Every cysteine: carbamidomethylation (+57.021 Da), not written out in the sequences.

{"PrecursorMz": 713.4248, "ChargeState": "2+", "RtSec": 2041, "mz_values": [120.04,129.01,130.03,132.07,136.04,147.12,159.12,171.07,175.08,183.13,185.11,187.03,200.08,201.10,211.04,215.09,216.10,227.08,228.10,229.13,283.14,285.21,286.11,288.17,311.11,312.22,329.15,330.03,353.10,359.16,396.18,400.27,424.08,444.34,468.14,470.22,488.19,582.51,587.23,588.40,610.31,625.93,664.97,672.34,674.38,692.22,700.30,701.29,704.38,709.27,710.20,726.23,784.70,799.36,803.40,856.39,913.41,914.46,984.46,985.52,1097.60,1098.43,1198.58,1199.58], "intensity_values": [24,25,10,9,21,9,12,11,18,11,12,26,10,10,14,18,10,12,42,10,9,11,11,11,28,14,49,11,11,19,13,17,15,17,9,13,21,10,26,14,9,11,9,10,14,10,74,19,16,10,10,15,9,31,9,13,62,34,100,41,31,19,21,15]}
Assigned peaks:
175.08  y1
288.17  y2
359.16  y3
488.19  y4
587.23  y5
700.30  y6
799.36  y7
400.27  y7(2+)
913.41  y8
984.46  y9
1097.60  y10
1198.58  y11
228.10  b2
329.15  b3
726.23  b7
470.22  y4-18
211.04  b2-17
311.11  b3-18
424.08  b4-18
610.31  b6-17
709.27  b7-17
200.08  a2
704.38  precursor-18(2+)
701.29  y6 M+1
914.46  y8 M+1
985.52  y9 M+1
1098.43  y10 M+1
1199.58  y11 M+1
Putative peptide: LNTLANVLVEALR [almost certain]
Calculated mass: 1424.8351 Da | Mass error: -0.0 ppm | Explained intensity: 63% | Observed mass: 1424.835 Da | Residues whose order the peaks leave open: L1-N2

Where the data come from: Organisms in this study: Drosophila melanogaster and Homo sapiens. The sample: strain: S2. The digest was prepared with trypsin. Spectra were acquired on Orbitrap Fusion. The fragment scans are low resolution (about ±0.5 m/z).